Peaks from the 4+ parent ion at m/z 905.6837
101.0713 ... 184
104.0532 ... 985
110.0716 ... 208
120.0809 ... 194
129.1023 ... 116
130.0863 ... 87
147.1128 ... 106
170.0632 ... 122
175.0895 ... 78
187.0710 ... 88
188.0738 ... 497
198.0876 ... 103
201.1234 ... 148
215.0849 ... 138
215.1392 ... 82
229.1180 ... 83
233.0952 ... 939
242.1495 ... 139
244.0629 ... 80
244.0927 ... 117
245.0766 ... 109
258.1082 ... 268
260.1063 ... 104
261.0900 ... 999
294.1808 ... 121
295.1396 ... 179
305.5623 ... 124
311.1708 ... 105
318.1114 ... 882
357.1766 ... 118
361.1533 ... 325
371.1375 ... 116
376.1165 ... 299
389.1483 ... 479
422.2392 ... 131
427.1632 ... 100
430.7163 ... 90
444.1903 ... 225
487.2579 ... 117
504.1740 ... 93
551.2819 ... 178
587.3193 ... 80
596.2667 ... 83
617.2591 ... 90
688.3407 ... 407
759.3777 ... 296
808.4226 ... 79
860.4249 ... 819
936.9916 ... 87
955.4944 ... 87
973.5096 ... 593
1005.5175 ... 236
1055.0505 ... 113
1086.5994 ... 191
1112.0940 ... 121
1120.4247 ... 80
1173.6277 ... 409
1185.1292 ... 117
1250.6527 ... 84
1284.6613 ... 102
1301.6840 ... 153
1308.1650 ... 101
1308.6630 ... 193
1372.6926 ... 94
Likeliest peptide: MEGAMEDLQDMFIVHSIEEIQSLITAHEQFK, probability 0.99
Molecular formula: C158H247N39O52S3
Monoisotopic mass: 3618.7044 Da
Mass error: +0.3 ppm
Backbone bonds with an ion: 20 of 30
Source protein: Alpha-actinin-2 (Actn2, Q9JI91)
Protein positions: 532-562
Protein's organism: Mus musculus
Specificity: one end was not made by the enzyme
Order not fixed by the main ion series: M1-E2, M5-Q9, F12-I13, S16-I20
Interpreted peaks:
101.0713  imm(Q)
104.0532  imm(M)
110.0716  imm(H)
120.0809  imm(F)
129.1023  y1-H2O
130.0863  y1-NH3
147.1128  y1
187.0710  internal EG
201.1234  internal SI
215.1392  internal IT
229.1180  internal DL
233.0952  a2
242.1495  internal LQ
244.0927  internal QD
245.0766  internal ED
258.1082  internal EQ
260.1063  internal GAM
261.0900  b2
294.1808  y2
318.1114  b3
357.1766  internal DLQ
361.1533  a4
371.1375  b4-H2O
376.1165  internal MED
389.1483  b4
422.2392  y3
430.7163  y7 2+
487.2579  y8 2+
551.2819  y4
587.3193  y10 2+
688.3407  y5
759.3777  y6
860.4249  y7
936.9916  y16 2+
955.4944  y8-H2O
973.5096  y8
1005.5175  y17 2+
1055.0505  y18 2+
1086.5994  y9
1120.4247  b10
1173.6277  y10
1185.1292  y20 2+
1250.6527  y21 2+
1284.6613  y11-NH3
1301.6840  y11
1308.1650  y22 2+
1308.6630  y22 2+ 13C

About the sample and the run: Source organism: Mus musculus. Bone/cartilage: DTT/IAA, 4 M GuHCl, trypsin; plasma and cryomilled skin: urea/SDS extraction, methanol/chloroform precipitation, trypsin; C18 SPE. Nano-LC (50 cm EASY-Spray, 60 min gradient) on Orbitrap Fusion Lumos or Q Exactive HF. Sample conditions: treatment: pulsed SILAC heavy lysine diet. The digestion used trypsin. Fragmentation | HCD.